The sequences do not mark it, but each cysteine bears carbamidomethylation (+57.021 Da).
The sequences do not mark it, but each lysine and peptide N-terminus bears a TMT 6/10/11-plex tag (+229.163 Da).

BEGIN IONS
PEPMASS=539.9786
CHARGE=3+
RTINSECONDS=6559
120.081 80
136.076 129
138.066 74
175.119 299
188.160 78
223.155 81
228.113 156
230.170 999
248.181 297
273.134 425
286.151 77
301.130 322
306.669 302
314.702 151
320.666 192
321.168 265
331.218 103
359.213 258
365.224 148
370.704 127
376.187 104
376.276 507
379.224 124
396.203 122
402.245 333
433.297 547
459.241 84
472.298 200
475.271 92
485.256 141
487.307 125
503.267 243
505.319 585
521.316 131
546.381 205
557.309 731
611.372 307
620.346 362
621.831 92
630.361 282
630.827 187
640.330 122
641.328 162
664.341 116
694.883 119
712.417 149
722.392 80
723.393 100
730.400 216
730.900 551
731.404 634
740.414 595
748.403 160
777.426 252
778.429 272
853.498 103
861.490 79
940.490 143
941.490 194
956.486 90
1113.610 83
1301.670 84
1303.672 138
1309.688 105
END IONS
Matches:
  ELRELQDEK (99%)
Calculated monoisotopic mass: 1616.9139 Da
Matched intensity: 41%
Bonds covered: 8 of 8
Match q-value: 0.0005
Protein match: RUN and FYVE domain-containing protein 1 (RUFY1, Q96T51)
Stretches of unproven order: none
Fragment annotation:
| m/z | ion |
|---|---|
| 230.170 | whole tag |
| 557.309 | b_7^2+ |
| 740.414 | b_4-NH3 |
| 505.319 | y_2 |
| 376.276 | y_1 |
| 620.346 | y_3 |
| 611.372 | b_3-NH3 |
| 630.361 | y_8^2+ |
| 359.213 | b_1 |
| 730.400 | y_4-H2O |
| 472.298 | b_2 |
| 748.403 | y_4 |
| 314.702 | b_3^2+ |
| 487.307 | y_2-H2O |
| 379.224 | b_4^2+ |
| 853.498 | b_5-NH3 |
| 331.218 | a_1 |
| 621.831 | b_8^2+ |
| 1113.610 | b_7 |
| 861.490 | y_5 |

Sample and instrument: Sample species: Homo sapiens. The sample: material: lung tissue; clinical group: never-smoker lung adenocarcinoma without EGFR or ALK alteration; extract: tryptic peptides, high-pH reversed-phase fraction, global proteome; fraction: 23. Protein digestion was performed with trypsin. For these measurements the instrument was Q Exactive and fragmentation was done by HCD.